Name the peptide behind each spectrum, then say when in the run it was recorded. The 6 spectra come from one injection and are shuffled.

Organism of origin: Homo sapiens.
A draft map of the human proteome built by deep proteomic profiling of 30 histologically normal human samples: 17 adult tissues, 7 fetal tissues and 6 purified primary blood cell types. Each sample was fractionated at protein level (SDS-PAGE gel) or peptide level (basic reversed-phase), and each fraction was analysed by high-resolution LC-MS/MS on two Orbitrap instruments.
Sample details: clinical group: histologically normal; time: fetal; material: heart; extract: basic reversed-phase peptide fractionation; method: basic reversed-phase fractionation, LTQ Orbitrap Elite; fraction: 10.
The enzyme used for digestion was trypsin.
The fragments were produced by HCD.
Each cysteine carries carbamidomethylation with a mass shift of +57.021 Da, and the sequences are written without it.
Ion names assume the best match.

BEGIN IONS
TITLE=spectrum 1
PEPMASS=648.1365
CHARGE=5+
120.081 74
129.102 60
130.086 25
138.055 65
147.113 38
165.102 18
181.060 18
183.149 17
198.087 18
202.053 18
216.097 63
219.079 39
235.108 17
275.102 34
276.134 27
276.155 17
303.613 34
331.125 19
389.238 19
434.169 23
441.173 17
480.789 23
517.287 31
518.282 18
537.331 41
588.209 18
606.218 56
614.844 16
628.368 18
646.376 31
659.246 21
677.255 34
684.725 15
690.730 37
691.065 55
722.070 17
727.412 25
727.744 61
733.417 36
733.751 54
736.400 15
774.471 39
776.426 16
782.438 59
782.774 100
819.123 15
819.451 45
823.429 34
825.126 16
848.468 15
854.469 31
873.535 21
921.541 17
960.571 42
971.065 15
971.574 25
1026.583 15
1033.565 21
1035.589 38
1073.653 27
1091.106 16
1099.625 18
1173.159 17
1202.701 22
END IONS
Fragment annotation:
  120.081 imm F
  129.102 y1-H2O
  130.086 y1-NH3
  147.113 y1
  198.087 SQ-H2O internal
  216.097 SQ internal
  219.079 b2
  276.134 QF internal
  276.155 y2
  331.125 SQD internal
  389.238 y3
  434.169 b4
  480.789 y8²⁺
  518.282 y4
  537.331 y9²⁺
  588.209 b6-H2O
  606.218 b6
  628.368 y5-H2O
  646.376 y5
  659.246 b7-H2O
  677.255 b7
  690.730 y17³⁺
  691.065 y17³⁺ 13C
  733.417 y18³⁺
  733.751 y18³⁺ 13C
  774.471 y6
  782.438 y19³⁺
  782.774 y19³⁺ 13C
  825.126 y20³⁺
  873.535 y7
  921.541 y15²⁺
  960.571 y8
  971.065 y16²⁺
  971.574 y16²⁺ 13C
  1026.583 y17-H2O²⁺
  1035.589 y17²⁺
  1073.653 y9
  1091.106 y18-NH3²⁺
  1099.625 y18²⁺
  1173.159 y19²⁺
  1202.701 y10
Best match: AM[Oxidation]SQDGASQFQEVIRQELELSVKKELEK, 0.99
RT: 58.2 min

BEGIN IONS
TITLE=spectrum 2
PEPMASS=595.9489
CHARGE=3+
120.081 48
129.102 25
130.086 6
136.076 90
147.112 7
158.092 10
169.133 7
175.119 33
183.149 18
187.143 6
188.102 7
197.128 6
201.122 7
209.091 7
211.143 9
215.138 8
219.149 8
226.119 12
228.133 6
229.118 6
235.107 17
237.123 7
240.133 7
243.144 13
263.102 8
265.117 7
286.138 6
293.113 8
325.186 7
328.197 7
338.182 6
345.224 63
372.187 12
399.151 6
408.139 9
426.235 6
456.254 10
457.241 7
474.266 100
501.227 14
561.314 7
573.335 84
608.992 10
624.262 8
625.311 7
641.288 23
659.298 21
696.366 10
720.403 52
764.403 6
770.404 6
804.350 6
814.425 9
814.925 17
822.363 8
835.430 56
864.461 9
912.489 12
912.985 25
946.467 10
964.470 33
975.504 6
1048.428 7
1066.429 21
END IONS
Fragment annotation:
  120.081 imm F
  136.076 imm Y
  158.092 y1-NH3
  175.119 y1
  201.122 VE-CO internal
  229.118 VE internal
  235.107 DF-CO internal
  237.123 TY-CO internal
  263.102 DF internal
  265.117 TY internal
  286.138 VEG internal
  293.113 YE internal
  328.197 y3-NH3
  345.224 y3
  372.187 a3
  408.139 YED internal
  456.254 y4-H2O
  457.241 y4-NH3
  474.266 y4
  501.227 b4
  573.335 y5
  641.288 b6-H2O
  659.298 b6
  720.403 y6
  804.350 b7-H2O
  822.363 b7
  835.430 y7
  946.467 y8-H2O
  964.470 y8
  1048.428 b9-H2O
  1066.429 b9
Best match: [Acetyl]-NKDTGTYEDFVEGLR, 0.99
RT: 43.9 min

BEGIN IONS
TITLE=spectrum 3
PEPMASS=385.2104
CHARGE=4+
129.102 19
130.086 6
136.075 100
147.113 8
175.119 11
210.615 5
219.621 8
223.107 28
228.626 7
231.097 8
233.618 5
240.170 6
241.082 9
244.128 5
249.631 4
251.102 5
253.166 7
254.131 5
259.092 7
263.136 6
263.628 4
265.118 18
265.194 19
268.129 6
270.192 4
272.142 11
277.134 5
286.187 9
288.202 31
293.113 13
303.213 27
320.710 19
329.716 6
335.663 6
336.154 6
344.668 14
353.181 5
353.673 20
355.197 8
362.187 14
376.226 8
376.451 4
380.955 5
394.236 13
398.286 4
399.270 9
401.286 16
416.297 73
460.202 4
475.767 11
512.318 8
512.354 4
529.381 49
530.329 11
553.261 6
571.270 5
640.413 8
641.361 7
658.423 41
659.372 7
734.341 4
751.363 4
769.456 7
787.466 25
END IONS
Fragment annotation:
  129.102 b2²⁺
  130.086 y1-NH3
  136.075 imm Y
  147.113 y1
  223.107 SY-CO internal
  231.097 EE-CO internal
  240.170 b2-NH3
  241.082 EE-H2O internal
  244.128 KD internal
  251.102 SY internal
  259.092 EE internal
  265.118 YE-CO internal
  265.194 y4²⁺
  270.192 LR internal
  286.187 y2-NH3
  293.113 YE internal
  303.213 y2
  320.710 y5-H2O²⁺
  329.716 y5²⁺
  355.197 b3-NH3
  380.955 parent-NH3⁴⁺
  394.236 y6²⁺
  398.286 y3-H2O
  399.270 y3-NH3
  416.297 y3
  460.202 KDES internal
  475.767 y7²⁺
  512.318 ELLR internal
  512.354 y4-NH3
  529.381 y4
  553.261 b9-NH3²⁺
  571.270 b5-NH3
  640.413 y5-H2O
  658.423 y5
  734.341 b6-NH3
  751.363 b6
  769.456 y6-H2O
  787.466 y6
Best match: KKDESYEELLRK, 0.99
RT: 24.0 min

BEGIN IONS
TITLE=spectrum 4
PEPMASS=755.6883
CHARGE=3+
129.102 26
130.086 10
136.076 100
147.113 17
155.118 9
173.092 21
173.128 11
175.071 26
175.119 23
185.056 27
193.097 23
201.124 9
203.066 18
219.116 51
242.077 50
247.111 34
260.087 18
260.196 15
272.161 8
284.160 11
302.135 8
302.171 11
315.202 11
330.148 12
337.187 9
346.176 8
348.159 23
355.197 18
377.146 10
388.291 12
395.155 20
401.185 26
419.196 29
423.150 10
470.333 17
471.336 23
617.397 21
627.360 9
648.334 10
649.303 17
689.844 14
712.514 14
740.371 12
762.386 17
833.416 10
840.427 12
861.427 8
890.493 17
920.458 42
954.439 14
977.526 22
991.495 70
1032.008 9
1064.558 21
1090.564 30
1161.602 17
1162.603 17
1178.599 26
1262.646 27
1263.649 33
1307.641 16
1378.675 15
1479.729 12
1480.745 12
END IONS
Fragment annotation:
  129.102 y1-H2O
  130.086 y1-NH3
  136.076 imm Y
  147.113 y1
  175.071 a2
  185.056 b2-H2O
  203.066 b2
  242.077 b3-H2O
  260.087 b3
  260.196 y2
  284.160 SLT-H2O internal
  302.135 TAE internal
  302.171 SLT internal
  388.291 y3
  395.155 a4
  423.150 b4
  617.397 y5
  689.844 y13²⁺
  740.371 y14²⁺
  840.427 y16²⁺
  890.493 y8
  977.526 y9
  1064.558 y10
  1178.599 y11
  1307.641 y12
  1378.675 y13
  1479.729 y14
  1480.745 y14 13C
Best match: DSGYYSLTAENSSGTDTQKIK, 0.99
RT: 32.5 min

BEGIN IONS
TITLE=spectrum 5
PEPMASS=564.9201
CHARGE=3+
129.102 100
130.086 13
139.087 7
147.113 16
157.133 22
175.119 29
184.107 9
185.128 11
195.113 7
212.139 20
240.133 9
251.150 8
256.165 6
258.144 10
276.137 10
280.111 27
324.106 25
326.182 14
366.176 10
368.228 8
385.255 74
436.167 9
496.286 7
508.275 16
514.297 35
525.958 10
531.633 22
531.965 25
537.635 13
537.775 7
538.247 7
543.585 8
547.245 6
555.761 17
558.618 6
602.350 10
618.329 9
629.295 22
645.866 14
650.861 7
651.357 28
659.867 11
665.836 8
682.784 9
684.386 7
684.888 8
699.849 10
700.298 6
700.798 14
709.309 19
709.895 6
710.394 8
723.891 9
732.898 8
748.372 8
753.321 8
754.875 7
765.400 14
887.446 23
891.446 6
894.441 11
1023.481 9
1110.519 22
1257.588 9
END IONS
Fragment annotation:
  175.119 y1
  212.139 b2-CH4SO
  276.137 b2
  326.182 y5²⁺
  368.228 y3-NH3
  385.255 y3
  436.167 b3
  496.286 y4-H2O
  514.297 y4
  543.585 parent-CH4SO³⁺
  547.245 y9-NH3²⁺
  555.761 y9²⁺
  629.295 y10²⁺
  651.357 y5
  700.798 y11-NH3²⁺
  709.309 y11²⁺
  748.372 y6-NH3
  765.400 y6
  894.441 y7
  1023.481 y8
  1110.519 y9
  1257.588 y10
Best match: M[Oxidation]KCFSEENHEPLR, 0.99
RT: 20.0 min

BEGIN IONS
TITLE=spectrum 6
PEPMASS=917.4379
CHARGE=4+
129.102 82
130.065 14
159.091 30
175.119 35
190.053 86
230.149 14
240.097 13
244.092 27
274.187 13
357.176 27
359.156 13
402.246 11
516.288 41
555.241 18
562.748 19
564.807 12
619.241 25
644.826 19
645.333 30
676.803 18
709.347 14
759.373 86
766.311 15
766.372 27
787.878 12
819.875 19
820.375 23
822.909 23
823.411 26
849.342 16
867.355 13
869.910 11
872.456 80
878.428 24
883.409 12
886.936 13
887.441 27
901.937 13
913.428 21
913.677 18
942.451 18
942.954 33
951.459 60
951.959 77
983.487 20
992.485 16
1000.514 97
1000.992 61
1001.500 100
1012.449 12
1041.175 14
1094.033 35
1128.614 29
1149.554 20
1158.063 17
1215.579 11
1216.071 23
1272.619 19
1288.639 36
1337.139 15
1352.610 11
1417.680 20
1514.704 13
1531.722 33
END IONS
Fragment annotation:
  159.091 imm W
  175.119 y1
  190.053 b1
  230.149 TK internal
  244.092 DQ internal
  274.187 y2
  357.176 LDQ internal
  359.156 DDK internal
  402.246 y3
  516.288 y4
  555.241 b5-CH4SO
  562.748 b9²⁺
  564.807 y9²⁺
  619.241 b5
  644.826 y10²⁺
  645.333 y5
  676.803 b11²⁺
  709.347 y11²⁺
  759.373 y6
  766.311 b6
  766.372 y12²⁺
  822.909 y13²⁺
  823.411 y13²⁺ 13C
  849.342 b7-H2O
  867.355 b7
  872.456 y7
  878.428 y14-NH3²⁺
  883.409 b14²⁺
  886.936 y14²⁺
  887.441 y14²⁺ 13C
  942.451 y15-H2O²⁺
  942.954 y15-NH3²⁺
  951.459 y15²⁺
  951.959 y15²⁺ 13C
  983.487 y8-NH3
  992.485 y16-NH3²⁺
  1000.514 y8
  1000.992 y16²⁺
  1001.500 y16²⁺ 13C
  1094.033 y17²⁺
  1128.614 y9
  1149.554 y18-NH3²⁺
  1158.063 y18²⁺
  1215.579 y19²⁺
  1216.071 y19²⁺ 13C
  1288.639 y10
  1352.610 b11
  1417.680 y11
  1514.704 y12-NH3
  1531.722 y12
Best match: [Acetyl]-M[Oxidation]DDKAFTKELDQWVEQLNECKQLNENQVR, 0.99
RT: 63.3 min